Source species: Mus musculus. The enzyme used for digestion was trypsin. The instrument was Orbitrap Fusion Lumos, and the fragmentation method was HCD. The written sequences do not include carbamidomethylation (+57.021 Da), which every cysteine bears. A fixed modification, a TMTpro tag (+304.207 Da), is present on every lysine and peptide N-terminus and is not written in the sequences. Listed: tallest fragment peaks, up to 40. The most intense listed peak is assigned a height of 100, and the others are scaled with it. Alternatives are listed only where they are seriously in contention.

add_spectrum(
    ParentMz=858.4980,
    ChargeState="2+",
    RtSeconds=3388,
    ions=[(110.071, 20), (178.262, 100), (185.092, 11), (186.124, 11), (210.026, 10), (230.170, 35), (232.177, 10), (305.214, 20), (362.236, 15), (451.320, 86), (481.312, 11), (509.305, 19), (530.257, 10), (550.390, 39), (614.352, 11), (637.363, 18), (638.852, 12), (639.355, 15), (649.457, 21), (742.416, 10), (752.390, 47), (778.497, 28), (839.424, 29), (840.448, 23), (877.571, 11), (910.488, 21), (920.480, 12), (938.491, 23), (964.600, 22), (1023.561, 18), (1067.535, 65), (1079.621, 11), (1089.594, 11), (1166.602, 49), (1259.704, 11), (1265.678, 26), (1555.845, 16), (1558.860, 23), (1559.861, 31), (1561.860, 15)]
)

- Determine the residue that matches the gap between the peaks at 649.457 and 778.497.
  The distance between the peaks is 129.040, which fits the residue mass of glutamate (E), 129.043.

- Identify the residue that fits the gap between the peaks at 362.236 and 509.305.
  The peaks are 147.069 apart, matching phenylalanine (F) with residue mass 147.068.

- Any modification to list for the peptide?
  No, there is none to report.

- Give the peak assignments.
  451.320 = y1+, 550.390 = y2+, 649.457 = y3+, 778.497 = y4+, 877.571 = y5+, 964.600 = y6+, 1079.621 = y7+, 362.236 = b1+, 509.305 = b2+, 637.363 = b3+, 752.390 = b4+, 839.424 = b5+, 938.491 = b6+, 1067.535 = b7+, 1166.602 = b8+, 1265.678 = b9+, 920.480 = b6-H2O+, 481.312 = a2+, 305.214 = intact tag

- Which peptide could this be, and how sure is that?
  GFQDSVEVVK (prob. 99%)

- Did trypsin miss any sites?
  Missed cleavages: none.

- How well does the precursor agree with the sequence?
  Referenced to the computed m/z of 858.4948, the error is +3.7 ppm.

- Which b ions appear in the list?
  b1, b2, b3, b4, b5, b6, b7, b8 and b9.

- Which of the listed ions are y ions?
  y1, y2, y3, y4, y5, y6 and y7.